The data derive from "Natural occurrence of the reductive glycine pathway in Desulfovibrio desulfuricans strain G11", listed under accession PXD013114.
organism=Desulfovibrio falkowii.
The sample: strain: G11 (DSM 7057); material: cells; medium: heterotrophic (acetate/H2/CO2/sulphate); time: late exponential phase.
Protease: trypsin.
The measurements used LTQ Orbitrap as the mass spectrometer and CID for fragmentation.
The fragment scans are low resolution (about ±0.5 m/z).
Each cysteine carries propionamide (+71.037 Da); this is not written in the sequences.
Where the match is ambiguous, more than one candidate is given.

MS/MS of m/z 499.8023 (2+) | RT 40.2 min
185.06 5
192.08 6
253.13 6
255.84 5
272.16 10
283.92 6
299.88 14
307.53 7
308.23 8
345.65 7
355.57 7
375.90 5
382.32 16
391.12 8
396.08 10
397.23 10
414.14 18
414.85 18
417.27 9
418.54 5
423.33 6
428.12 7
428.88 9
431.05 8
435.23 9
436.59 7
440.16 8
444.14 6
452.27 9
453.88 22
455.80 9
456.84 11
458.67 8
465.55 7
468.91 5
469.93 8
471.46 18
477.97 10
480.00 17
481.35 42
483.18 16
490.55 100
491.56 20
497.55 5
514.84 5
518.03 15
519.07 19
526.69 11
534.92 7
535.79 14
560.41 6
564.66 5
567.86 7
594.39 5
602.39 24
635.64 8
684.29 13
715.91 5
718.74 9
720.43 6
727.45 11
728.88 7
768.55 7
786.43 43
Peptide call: LVLATGATPR
Assignment confidence: 90%
Runners-up: n/a
Modified residues: none; Formula: C44H79N13O13; Monoisotopic mass: 997.5920 Da; Mass error: -2.0 ppm; Matched intensity: 28%; Protein match: FAD-dependent oxidoreductase (Defa_00990, A0ABQ0E4K8); Organism: Desulfovibrio falkowii; Measured neutral mass: 997.590 Da
What each peak is:
272.16: y2+ +PR
444.14: y4+ +AT
602.39: y6+ +TG
786.43: y8+ +LA
397.23: b4+
727.45: b8+
308.23: b3-H2O+
185.06: a2+
490.55: precursor-H2O++